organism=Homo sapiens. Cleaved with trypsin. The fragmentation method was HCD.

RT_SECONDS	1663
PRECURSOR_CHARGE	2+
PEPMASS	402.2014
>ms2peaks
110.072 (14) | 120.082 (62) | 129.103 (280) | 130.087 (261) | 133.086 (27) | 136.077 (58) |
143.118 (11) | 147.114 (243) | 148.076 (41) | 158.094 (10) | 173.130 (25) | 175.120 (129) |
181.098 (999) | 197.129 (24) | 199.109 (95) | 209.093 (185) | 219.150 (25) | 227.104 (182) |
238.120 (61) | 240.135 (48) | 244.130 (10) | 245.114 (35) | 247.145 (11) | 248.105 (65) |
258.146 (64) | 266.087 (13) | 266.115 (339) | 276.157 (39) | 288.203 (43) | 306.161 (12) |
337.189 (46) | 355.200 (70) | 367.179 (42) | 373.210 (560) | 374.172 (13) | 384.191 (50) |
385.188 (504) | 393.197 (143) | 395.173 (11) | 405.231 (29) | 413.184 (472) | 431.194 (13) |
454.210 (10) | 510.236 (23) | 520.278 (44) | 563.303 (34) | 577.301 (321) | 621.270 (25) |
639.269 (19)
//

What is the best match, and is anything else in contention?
{"[Acetyl]-SPGFPEK": "confident"}

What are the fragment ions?
373.210 = y3; 413.184 = b4-H2O; 266.115 = b3-H2O; 577.301 = y5; 129.103 = y1-H2O; 130.087 = y1-NH3; 147.114 = y1; 209.093 = b2-H2O; 227.104 = b2; 393.197 = precursor-H2O 2+; 199.109 = a2; 355.200 = y3-H2O; 258.146 = y2-H2O; 120.082 = immonium F; 520.278 = y4; 276.157 = y2; 510.236 = b5-H2O; 431.194 = b4; 374.172 = internal FPE

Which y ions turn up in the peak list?
y1, y2, y3, y4 and y5.

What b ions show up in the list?
b2 and b4.

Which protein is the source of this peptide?
Neuropilin-1 (NRP1, O14786), residues 160 to 166; it is shared, with other genes numbering 1.